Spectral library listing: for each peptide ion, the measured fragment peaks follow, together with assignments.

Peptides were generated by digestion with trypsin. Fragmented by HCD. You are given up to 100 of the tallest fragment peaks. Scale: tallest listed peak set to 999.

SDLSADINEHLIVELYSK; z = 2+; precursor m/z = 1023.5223
147.113 334 y1
157.060 98
159.076 108 internal SA
175.071 78 a2
183.113 85 internal LS-H2O
201.123 298 internal LS
203.066 349 b2
216.134 227 y2-H2O
229.117 255 internal DL
234.144 999 y2
251.149 132 internal HL
274.103 247 internal SAD
288.155 85 a3
298.140 118 b3-H2O
316.149 433 b3
342.202 180 internal IVE
343.124 193
357.175 79 internal INE
364.232 109 internal HLI
380.192 106 internal EHL
381.150 199 internal NEH
385.171 339 b4-H2O
387.186 245 internal DLSA
397.207 800 y3
403.182 265 b4
456.208 168 b5-H2O
474.217 116 b5
494.234 259 internal INEH
510.292 502 y4
571.234 199 b6-H2O
589.244 505 b6
590.255 100
592.343 192
607.318 304
609.259 126
615.282 83
628.372 145
639.335 445 y5
678.362 92
680.301 79
684.324 99 b7-H2O
702.331 116 b7
706.385 133
720.400 122 y6-H2O
721.389 120
722.341 183
729.403 161 y12++
738.403 546 y6
767.326 116
769.384 95
787.412 78
793.383 122
822.432 170 y14++
835.427 272
851.488 410 y7
852.506 188
865.950 266 y15++
866.454 321 y15++ isotope
880.417 206
906.466 84
922.492 349 y16++
934.492 121
945.413 153 b9
948.510 163
964.572 297 y8
993.501 167
1014.525 186 precursor-H2O++
1015.017 539 precursor-NH3++
1029.571 81
1054.477 145 a10
1063.539 130
1064.521 89
1065.472 80
1082.472 358 b10
1083.457 155
1092.563 100
1101.631 358 y9
1112.593 101
1167.577 130
1195.555 499 b11
1221.602 108
1230.686 186
1231.673 141
1291.622 115 b12-NH3
1308.646 391 b12
1310.673 119
1334.698 86
1344.716 504 y11
1407.711 265 b13
1457.800 181 y12
1458.807 181 y12 isotope
1536.748 338 b14
1572.831 254 y13
1643.872 132 y14
1644.857 168
1649.834 212 b15
1730.887 94 y15
1731.899 138 y15 isotope
1812.907 145 b16
1813.892 181
Match confidence: very strong

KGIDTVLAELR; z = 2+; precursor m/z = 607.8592
84.081 999 imm(K-NH3)
84.085 15
86.097 222 imm(L/I)
92.680 54
101.108 102 a1
101.837 12
112.087 26 imm(R-NH3)
113.072 13
116.071 12
120.081 28
120.730 13
120.738 17
124.039 56
129.102 490
141.102 36
143.118 43 internal GI-CO
147.113 24
156.113 14
158.093 36 y1-NH3
168.113 33 b2-H2O
169.097 66 b2-NH3
171.113 27 internal GI
173.129 13 internal TV-CO
175.119 182 y1
185.128 13 internal LA
186.124 92 b2
188.037 28
189.069 11
197.165 27
201.123 14 internal TV
205.064 39
271.177 49 y2-NH3
271.213 53 a3
281.197 58 b3-H2O
282.181 26 b3-NH3
288.203 360 y2
298.139 24 internal DTV-H2O
299.208 94 b3
314.170 24 internal LAE
316.151 14 internal DTV
368.231 12
369.176 24
387.196 21
396.226 11 b4-H2O
414.234 115 b4
417.247 15 y3
468.246 11
488.284 93 y4
497.272 13 b5-H2O
515.280 12 b5
584.341 10 y5-NH3
586.351 24
598.855 69 precursor-H2O++
599.350 143 precursor-NH3++
601.368 196 y5
614.353 37 b6
700.437 121 y6
719.433 12
727.434 25 b7
783.478 11 y7-H2O
798.467 12 b8
801.483 318 y7
849.484 11
898.500 11 y8-H2O
899.498 24
916.509 327 y8
927.515 90 b9
1029.602 90 y9
1030.591 42
1068.599 13 y10-H2O
1086.617 403 y10
1087.383 10
1096.589 24
Match confidence: very strong